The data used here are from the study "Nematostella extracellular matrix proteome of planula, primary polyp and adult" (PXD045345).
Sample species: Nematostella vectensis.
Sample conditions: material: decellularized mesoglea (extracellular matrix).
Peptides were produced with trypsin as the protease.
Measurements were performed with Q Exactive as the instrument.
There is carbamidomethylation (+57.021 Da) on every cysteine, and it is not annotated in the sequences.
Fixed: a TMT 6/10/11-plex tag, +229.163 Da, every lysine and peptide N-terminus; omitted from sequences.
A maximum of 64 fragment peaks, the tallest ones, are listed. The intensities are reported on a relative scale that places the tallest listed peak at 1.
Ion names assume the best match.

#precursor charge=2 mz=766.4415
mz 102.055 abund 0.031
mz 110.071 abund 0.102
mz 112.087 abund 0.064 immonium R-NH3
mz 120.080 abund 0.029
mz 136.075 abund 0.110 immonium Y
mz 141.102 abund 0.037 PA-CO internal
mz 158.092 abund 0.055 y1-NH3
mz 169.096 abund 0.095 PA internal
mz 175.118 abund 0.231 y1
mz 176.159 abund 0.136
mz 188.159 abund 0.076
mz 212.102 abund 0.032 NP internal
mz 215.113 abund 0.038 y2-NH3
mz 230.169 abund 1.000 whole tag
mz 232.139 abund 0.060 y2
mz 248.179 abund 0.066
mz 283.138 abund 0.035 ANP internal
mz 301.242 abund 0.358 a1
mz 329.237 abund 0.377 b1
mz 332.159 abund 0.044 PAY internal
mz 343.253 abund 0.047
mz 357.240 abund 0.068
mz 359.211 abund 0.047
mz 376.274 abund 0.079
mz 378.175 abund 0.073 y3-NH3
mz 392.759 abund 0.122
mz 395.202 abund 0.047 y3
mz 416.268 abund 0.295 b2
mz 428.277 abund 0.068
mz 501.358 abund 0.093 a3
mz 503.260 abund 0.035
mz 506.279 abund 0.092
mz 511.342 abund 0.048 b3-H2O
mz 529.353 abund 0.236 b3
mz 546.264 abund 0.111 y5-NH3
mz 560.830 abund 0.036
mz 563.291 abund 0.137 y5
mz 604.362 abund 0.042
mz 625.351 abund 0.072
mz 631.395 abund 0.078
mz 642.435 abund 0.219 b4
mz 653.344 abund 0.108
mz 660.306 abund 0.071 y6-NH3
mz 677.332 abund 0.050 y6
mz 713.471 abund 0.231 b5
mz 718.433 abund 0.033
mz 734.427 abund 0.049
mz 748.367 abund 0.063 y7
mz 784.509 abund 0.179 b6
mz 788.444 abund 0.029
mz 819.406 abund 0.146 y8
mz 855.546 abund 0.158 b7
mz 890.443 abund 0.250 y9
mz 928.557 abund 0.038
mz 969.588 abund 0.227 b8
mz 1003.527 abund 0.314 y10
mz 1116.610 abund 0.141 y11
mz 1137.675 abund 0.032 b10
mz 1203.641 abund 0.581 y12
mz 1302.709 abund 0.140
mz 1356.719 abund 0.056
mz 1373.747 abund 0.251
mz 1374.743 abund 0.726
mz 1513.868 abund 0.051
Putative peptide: VSILAAANPAYGR
Chance of being right: 99%
Mods: only the fixed ones | Elemental formula: C66[13C]4H115N18[15N]O19 | Theoretical neutral mass: 1530.8721 Da | Mass error: -2.4 ppm | Explained intensity: 70% | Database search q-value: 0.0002 | From protein: DNA replication licensing factor MCM7 (MCM7, A7SEF9) | Residues: 482-494 | Measured neutral mass: 1530.868 Da | Order not fixed by the main ion series: P9-A10